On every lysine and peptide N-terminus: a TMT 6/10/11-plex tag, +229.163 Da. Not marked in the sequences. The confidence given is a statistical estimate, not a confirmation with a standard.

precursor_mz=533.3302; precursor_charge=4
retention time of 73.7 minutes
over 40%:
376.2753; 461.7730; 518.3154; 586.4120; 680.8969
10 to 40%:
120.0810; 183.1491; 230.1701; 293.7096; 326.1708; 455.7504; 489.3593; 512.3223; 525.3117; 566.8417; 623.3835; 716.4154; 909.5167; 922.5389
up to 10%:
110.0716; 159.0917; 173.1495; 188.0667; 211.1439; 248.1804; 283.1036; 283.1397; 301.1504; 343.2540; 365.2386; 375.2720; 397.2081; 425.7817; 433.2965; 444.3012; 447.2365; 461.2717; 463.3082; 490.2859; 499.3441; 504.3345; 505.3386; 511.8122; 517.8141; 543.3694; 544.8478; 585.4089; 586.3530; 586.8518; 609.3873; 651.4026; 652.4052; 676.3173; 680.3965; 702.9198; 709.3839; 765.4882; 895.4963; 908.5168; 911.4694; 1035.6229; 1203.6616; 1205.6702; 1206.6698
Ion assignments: 376.2753 is y(1); 489.3593 is y(2); 586.4120 is y(3); 293.7096 is y(3)^2+; 922.5389 is b(4); 461.7730 is b(4)^2+; 1035.6229 is b(5); 518.3154 is b(5)^2+; 566.8417 is b(6)^2+; 623.3835 is b(7)^2+; 680.8969 is b(8)^2+; 716.4154 is b(9)^2+; 183.1491 is int(LP-CO); 211.1439 is int(LP); 326.1708 is int(DLP); 397.2081 is int(PLDA); 230.1701 is whole tag
What it could be:
1) KGYDLPLDAIPIK: almost certain
Monoisotopic mass: 2129.3069 Da | Explained intensity: 71% | Residues the ladder does not order: K1-D4

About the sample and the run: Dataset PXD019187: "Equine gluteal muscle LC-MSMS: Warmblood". The sample was prepared from Equus caballus. Experimental condition: strain: Warmblood; material: gluteus medius muscle; mixed groups: myofibrillar myopathy and control horses in one TMT10 set; extract: RIPA buffer protein extract, tryptic peptides. Digestion: trypsin. Mass spectrometer: Q Exactive HF.